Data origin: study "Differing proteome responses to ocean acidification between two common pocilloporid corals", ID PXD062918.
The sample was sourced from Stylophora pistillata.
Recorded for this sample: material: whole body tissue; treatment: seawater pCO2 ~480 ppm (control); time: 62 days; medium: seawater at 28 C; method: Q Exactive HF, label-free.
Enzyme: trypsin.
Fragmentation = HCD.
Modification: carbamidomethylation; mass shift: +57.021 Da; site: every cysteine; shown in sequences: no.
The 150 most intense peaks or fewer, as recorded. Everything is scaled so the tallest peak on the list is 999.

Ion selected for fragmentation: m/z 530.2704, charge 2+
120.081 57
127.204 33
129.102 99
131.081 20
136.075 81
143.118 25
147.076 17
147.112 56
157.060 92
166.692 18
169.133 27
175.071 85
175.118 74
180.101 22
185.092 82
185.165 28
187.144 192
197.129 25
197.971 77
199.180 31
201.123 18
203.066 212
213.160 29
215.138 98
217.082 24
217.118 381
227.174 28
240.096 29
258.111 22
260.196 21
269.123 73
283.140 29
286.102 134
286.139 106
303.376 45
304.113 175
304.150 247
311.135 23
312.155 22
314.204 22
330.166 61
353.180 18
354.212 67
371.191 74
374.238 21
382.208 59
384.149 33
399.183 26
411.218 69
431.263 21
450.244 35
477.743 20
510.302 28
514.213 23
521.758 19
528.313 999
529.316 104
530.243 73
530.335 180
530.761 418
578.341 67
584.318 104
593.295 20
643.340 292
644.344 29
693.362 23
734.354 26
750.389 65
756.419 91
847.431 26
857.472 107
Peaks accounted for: 147.112 is y1; 260.196 is y2; 374.238 is y3; 431.263 is y4; 528.313 is y5; 643.340 is y6; 756.419 is y7; 857.472 is y8; 203.066 is b2; 304.113 is b3; 129.102 is y1-18; 477.743 is y9-18^2; 286.102 is b3-18; 399.183 is b4-18; 514.213 is b5-18; 175.071 is a2; 521.758 is precursor-17^2; 187.144 is internal-TL-28; 197.129 is internal-TL-18; 215.138 is internal-TL; 217.082 is internal-DT; 269.123 is internal-PGN; 312.155 is internal-DTL-18; 330.166 is internal-DTL; 382.208 is internal-PGNI; 384.149 is internal-DPGN; 529.316 is y5 iso1; 644.344 is y6 iso1
Shortlist:
* SDTLDPGNIK (99%)
Chemical formula: C44H74N12O18
Calculated mass: 1058.5244 Da
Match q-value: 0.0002
Protein: Pre-mRNA-processing factor 40-like B (Prpf40b, A0A2B4S6E6)
Stretches of unproven order: S1-D2